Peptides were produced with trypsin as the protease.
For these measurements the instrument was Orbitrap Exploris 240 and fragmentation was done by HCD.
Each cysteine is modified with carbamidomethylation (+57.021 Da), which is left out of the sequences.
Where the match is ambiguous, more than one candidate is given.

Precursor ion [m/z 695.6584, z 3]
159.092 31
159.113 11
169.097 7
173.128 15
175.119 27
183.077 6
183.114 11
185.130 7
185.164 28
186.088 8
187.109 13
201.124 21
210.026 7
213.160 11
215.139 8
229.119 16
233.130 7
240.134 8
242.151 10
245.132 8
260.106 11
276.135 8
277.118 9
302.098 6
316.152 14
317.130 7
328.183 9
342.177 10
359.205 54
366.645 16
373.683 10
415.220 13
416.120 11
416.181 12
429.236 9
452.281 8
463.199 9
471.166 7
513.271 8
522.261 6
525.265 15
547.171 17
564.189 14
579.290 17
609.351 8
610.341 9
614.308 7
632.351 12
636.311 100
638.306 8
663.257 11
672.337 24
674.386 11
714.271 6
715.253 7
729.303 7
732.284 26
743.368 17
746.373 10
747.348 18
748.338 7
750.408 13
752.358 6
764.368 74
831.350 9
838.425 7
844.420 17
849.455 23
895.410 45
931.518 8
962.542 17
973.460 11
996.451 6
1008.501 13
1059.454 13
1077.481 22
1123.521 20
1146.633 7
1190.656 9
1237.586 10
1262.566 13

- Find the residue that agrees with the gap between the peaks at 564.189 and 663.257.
  Delta = 99.068; match: valine (V) (residue mass 99.068).

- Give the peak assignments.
  175.119  y1 +R
359.205  y3 +PS
522.261  y4 +Y
579.290  y5 +G
636.311  y6 +G
764.368  y7 +Q
895.410  y8 +M
1008.501  y9 +L
1123.521  y10 +D
564.189  b5
663.257  b6 +V
1077.481  b10
342.177  y3-NH3
747.348  y7-NH3
373.683  y7-H2O++
416.120  b4-NH3
547.171  b5-NH3
732.284  b7-H2O
831.350  b8-H2O
1059.454  b10-H2O
159.113  internal VS-CO
169.097  internal VS-H2O
185.164  internal VL-CO
186.088  internal QG
187.109  internal VS
201.124  internal LD-CO
213.160  internal VL
229.119  internal LD
245.132  internal LM
260.106  internal MQ
317.130  internal MQG
415.220  internal SVLD

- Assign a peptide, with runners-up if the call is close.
  QCSGMVSVLDLMQGGYPSR (prob. 0.99)

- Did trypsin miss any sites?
  No missed cleavages.

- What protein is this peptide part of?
  Unconventional myosin-VI (MYO6, Q9UM54), residues 690 to 708.

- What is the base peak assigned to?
  The ion observed at m/z 636.311 is y6. It represents the last 6 residues (GGYPSR), charge 1+.

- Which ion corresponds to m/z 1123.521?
  The peak at m/z 1123.521 is y10: the last 10 residues (DLMQGGYPSR), charge 1+.